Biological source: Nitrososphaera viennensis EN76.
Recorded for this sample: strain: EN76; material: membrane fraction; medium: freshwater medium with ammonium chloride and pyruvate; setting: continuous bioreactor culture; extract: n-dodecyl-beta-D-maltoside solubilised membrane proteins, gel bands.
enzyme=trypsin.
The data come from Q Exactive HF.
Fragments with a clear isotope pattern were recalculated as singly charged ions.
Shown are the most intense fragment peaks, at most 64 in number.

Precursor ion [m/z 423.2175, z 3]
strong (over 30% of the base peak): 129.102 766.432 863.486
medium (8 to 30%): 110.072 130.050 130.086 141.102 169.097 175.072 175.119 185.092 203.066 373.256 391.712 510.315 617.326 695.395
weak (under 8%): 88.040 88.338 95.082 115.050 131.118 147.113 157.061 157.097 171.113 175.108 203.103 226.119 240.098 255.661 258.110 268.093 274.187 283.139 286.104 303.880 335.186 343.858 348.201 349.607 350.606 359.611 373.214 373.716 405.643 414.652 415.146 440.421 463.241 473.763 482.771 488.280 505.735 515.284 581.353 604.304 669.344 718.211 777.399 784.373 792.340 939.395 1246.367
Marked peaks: a1 88.04, Imm-H 110.07, internal-PA-CO 141.10, internal-PA 169.10, a2 175.07, internal-TT-CO 175.11, y1 175.12, internal-TT-H2O 185.09, b2 203.07, internal-TT 203.10, y4++ 255.66, y2 274.19, internal-PAN 283.14, b3-H2O 286.10, y6++ 348.20, y3 373.26, y9-H2O++ 473.76, y9++ 482.77, y4 510.32, y5 581.35, y6 695.40, y7 766.43, y8 863.49
Candidates, best first: {"DSTTPANAHVVR": 0.99}
Mass error: -0.8 ppm
Share of listed intensity explained: 59%
Cleavages seen: 10 of 11
Protein match: Uncharacterized protein (NVIE_016740, A0A060HS03)
Termini: one end was not made by the enzyme
Residues whose order the peaks leave open: D1-S2